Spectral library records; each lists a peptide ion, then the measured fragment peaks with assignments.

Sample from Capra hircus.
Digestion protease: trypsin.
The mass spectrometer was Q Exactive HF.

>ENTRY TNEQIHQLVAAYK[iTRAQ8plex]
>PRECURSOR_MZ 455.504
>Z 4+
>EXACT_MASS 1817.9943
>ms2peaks
101.071 51 imm. Q
110.071 84 imm. H
129.066 52
129.102 23
130.086 28
136.076 999 imm. Y
141.091 25
145.100 29
147.109 42
153.107 119
199.073 21 b2-NH3
201.182 90
203.183 79
205.190 44
207.113 22
216.098 90 b2
219.192 61
221.193 42
223.201 33
266.125 42 int(HQ)
305.208 39
307.693 23 y2++
345.140 27 b3
361.199 21
379.209 47 int(QIH)
418.293 28
426.204 66 b7++
451.314 306 y1
460.235 33
468.749 66
614.378 48 y2
636.309 33
723.342 49 b6
749.394 28
750.359 24
834.378 33 b7-NH3
851.400 79 b7
852.392 22
947.454 25 b8-NH3
964.481 61 b8
Confidence in the match: secure, 99%

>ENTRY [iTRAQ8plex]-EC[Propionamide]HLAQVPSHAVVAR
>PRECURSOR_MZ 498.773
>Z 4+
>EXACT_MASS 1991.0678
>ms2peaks
101.071 99 imm. Q
110.071 999 imm. H
130.032 30
147.058 55
153.107 60
158.092 40 y1-NH3
171.113 45 int(AV)
175.119 133 y1
183.077 38
183.113 34
185.128 28 int(LA)
200.103 133 int(AQ)
200.141 33
229.130 51 y2-NH3
246.157 35 y2
313.186 38 int(LAQ)
320.669 57
326.698 106 y6++
328.196 28 y3-NH3
345.223 70 y3
359.184 256
373.182 239 b3++
415.723 68
418.744 63 y8++
429.723 143 b4++
434.251 194 b1
444.292 159 y4
465.242 186 b5++
473.753 42
492.255 43 int(PSHAV)
503.272 64
515.334 234 y5
529.271 216 b6++
578.803 35 b7++
580.301 63 a2
608.295 156 b2
652.389 48 y6
739.414 72 y7
745.355 94 b3
836.473 239 y8
Confidence in the match: probable, 90%

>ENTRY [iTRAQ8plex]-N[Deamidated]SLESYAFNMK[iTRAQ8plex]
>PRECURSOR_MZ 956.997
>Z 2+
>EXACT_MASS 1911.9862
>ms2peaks
136.076 174 imm. Y
138.055 49
139.087 121
141.091 126
141.104 59
143.109 64
145.101 122
147.109 201
149.117 120
157.098 64
159.104 64
163.112 93
201.183 408
203.184 318
205.191 264
219.194 205
221.194 141
223.201 96
262.119 62 int(FN)
305.209 104 tag ion
322.235 52
420.236 999 b1
451.314 236 y1
507.268 169 b2
582.357 124 y2
620.349 101 b3
696.402 101 y3
749.393 171 b4
818.419 135 b5-H2O
836.426 155 b5
843.472 62 y4
914.503 59 y5
971.497 53 a6
981.471 99 b6-H2O
999.492 133 b6
1070.531 147 b7
1217.604 49 b8
1331.644 50 b9
1493.755 58 y10
1608.791 57
Confidence in the match: secure, 99%

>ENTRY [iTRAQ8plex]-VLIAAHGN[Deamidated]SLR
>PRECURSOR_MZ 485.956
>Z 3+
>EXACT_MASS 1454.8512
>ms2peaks
110.071 999 imm. H
112.087 27 imm. R-NH3
141.091 44
145.100 57
147.108 90
153.108 94
158.093 62 y1-NH3
159.105 35
163.112 35
173.129 29
175.119 219 y1
181.109 32 int(AH-CO)
195.088 48 int(HG)
201.181 35
203.184 29
209.104 47 int(AH)
271.177 30 y2-NH3
304.227 32
305.208 112
342.675 149 y6++
360.200 32
375.235 333 y3
376.231 30
376.289 42 a1
403.276 38
404.277 503 b1
418.293 120
440.279 67
444.255 28
489.366 49 a2
490.262 87 y4
517.361 418 b2
530.259 32 y5-NH3
547.284 284 y5
630.446 158 b3
684.342 78 y6
701.485 92 b4
755.380 62 y7
772.513 33
826.414 75 y8
Confidence in the match: secure, 99%

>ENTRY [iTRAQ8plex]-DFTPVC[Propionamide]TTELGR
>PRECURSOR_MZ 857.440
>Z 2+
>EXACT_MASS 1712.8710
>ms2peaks
112.087 73 imm. R-NH3
147.059 133
147.109 112
158.092 75 y1-NH3
159.104 78
169.134 108
175.119 245 y1
201.182 186
203.184 270
205.192 77
215.115 73 y2-NH3
221.195 78
227.422 101
305.212 60 tag ion
322.236 66
328.198 67 y3-NH3
345.223 252 y3
371.176 71 int(PVC[Propionamide])
420.234 999 b1
474.264 67 y4
539.305 163 a2
567.305 207 b2
575.315 72 y5
624.324 79
640.353 83 a3
650.342 127 b3-H2O
668.348 217 b3
676.365 68 y6
702.320 72
850.414 123 y7
864.467 122 b5
1046.532 662 y9
1103.548 129
1147.576 109 y10
1250.624 128
1294.653 433 y11
1365.648 103
1409.679 484
1567.776 110
1571.805 67
Confidence in the match: probable, 90%